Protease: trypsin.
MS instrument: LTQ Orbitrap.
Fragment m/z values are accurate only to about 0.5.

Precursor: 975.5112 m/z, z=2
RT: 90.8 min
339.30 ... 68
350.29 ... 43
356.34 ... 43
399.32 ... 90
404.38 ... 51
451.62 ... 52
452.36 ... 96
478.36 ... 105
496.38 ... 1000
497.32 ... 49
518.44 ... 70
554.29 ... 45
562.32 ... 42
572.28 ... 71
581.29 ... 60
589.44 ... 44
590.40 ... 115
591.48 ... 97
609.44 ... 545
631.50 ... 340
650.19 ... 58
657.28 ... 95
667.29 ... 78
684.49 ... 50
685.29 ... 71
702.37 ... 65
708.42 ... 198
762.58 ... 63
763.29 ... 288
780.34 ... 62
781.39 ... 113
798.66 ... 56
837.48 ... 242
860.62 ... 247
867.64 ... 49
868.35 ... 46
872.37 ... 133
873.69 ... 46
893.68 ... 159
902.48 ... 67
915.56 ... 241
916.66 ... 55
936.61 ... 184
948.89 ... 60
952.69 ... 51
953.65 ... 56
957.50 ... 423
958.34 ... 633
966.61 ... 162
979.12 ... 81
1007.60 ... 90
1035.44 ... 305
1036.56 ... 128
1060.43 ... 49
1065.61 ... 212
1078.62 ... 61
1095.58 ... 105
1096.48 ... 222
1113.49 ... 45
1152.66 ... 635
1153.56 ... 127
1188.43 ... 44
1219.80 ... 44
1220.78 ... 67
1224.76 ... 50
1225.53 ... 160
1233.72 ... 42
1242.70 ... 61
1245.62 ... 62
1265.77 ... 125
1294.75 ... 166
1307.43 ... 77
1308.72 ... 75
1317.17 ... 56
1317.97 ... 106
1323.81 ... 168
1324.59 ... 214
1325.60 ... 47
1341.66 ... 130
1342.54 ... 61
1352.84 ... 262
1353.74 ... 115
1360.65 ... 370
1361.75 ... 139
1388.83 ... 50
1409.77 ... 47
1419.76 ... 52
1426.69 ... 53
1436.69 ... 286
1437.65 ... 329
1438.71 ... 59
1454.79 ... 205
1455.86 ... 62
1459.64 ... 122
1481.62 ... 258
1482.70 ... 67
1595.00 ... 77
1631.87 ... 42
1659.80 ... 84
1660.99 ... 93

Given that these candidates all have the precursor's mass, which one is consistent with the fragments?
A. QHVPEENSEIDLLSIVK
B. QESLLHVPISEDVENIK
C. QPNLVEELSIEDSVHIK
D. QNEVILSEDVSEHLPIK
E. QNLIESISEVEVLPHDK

QNLIESISEVEVLPHDK, option E.

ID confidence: almost certain, 99%
Ions assigned: 339.30: b3-NH3+ | 356.34: b3+ | 399.32: y3+ | 452.36: b4-NH3+ | 478.36: y4-H2O+ | 496.38: y4+ | 497.32: y4+ iso1 | 581.29: b5-NH3+ | 609.44: y5+ | 685.29: b6+ | 708.42: y6+ | 781.39: b7-NH3+ | 837.48: y7+ | 867.64: b8-H2O+ | 936.61: y8+ | 966.61: p-H2O++ | 1065.61: y9+ | 1095.58: b10-H2O+ | 1113.49: b10+ | 1152.66: y10+ | 1153.56: y10+ iso1 | 1224.76: b11-H2O+ | 1242.70: b11+ | 1265.77: y11+ | 1323.81: b12-H2O+ | 1341.66: b12+ | 1342.54: b12+ iso1 | 1352.84: y12+ | 1353.74: y12+ iso1 | 1454.79: b13+ | 1455.86: b13+ iso1 | 1595.00: y14+ | 1660.99: a15+